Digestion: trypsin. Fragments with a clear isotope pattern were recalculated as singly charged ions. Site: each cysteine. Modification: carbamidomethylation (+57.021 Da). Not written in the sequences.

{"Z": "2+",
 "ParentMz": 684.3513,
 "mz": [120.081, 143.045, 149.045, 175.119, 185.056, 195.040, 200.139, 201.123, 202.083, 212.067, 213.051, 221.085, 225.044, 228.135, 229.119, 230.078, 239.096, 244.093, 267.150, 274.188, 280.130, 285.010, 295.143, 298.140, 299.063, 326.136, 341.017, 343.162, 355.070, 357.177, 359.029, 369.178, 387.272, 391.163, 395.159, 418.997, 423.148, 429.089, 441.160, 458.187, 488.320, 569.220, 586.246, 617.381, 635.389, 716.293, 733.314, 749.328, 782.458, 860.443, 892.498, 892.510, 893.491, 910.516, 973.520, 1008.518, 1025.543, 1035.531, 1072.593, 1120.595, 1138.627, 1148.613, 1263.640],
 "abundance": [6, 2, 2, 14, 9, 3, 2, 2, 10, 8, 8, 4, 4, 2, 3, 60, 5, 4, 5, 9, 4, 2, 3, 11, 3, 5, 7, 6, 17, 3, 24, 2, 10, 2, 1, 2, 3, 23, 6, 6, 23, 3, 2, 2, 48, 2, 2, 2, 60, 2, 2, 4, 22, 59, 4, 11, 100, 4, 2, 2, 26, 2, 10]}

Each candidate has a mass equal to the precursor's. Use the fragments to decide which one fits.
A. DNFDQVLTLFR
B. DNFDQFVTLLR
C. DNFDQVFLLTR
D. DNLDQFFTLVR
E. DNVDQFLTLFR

Selected: D, DNLDQFFTLVR.

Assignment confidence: 99%
Matched peaks:
1025.543: y8
230.078: b2
782.458: y6
910.516: y7
635.389: y5
1138.627: y9
488.320: y4
893.491: y7-NH3
175.119: y1
1008.518: y8-NH3
387.272: y3
202.083: a2
274.188: y2
213.051: b2-NH3
212.067: b2-H2O
343.162: b3
458.187: b4
120.081: immonium F
441.160: b4-NH3
326.136: b3-NH3
267.150: int FF-CO
244.093: int DQ
357.177: int LDQ
295.143: int FF
229.119: int LD
569.220: b5-NH3
391.163: int DQF
892.498: y7-H2O
617.381: y5-H2O
586.246: b5
228.135: int NL
716.293: b6-NH3
733.314: b6
201.123: int LD-CO
200.139: int NL-CO